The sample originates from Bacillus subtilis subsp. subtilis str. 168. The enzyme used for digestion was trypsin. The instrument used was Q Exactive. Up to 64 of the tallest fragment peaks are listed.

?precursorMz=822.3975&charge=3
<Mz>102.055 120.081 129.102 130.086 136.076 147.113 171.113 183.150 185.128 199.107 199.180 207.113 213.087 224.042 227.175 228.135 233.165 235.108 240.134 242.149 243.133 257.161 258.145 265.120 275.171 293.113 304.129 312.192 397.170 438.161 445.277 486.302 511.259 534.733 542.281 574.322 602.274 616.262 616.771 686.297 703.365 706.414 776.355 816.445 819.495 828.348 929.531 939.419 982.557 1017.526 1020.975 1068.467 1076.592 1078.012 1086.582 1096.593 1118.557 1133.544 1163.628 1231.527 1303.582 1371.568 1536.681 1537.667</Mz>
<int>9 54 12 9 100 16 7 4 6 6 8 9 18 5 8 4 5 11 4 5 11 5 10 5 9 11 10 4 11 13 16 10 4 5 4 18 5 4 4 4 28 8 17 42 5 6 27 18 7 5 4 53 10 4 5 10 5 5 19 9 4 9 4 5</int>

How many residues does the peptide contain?
Peptide length = 20 residues.

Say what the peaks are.
147.113 (y1 +K); 275.171 (y2 +Q); 445.277 (y4 +GL); 574.322 (y5 +E); 703.365 (y6 +E); 816.445 (y7 +L); 929.531 (y8 +L); 1076.592 (y9 +F); 1163.628 (y10 +S); 776.355 (b6); 939.419 (b7 +Y); 1068.467 (b8 +E); 534.733 (b8²⁺); 1231.527 (b9 +Y); 616.262 (b9²⁺); 1536.681 (b12 +ASF); 129.102 (y1-H2O); 130.086 (y1-NH3); 257.161 (y2-H2O); 258.145 (y2-NH3); 1371.568 (b11-H2O); 686.297 (b11-H2O²⁺); 102.055 (a1); 171.113 (internal GL); 199.180 (internal LL-CO); 207.113 (internal YA-CO); 227.175 (internal LL); 235.108 (internal YA); 242.149 (internal LQ); 243.133 (internal LE); 265.120 (internal YE-CO); 293.113 (internal YE); 120.081 (immonium F); 136.076 (immonium Y)

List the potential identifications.
* EDRDFLYEYASFLLEEGLQK | 99%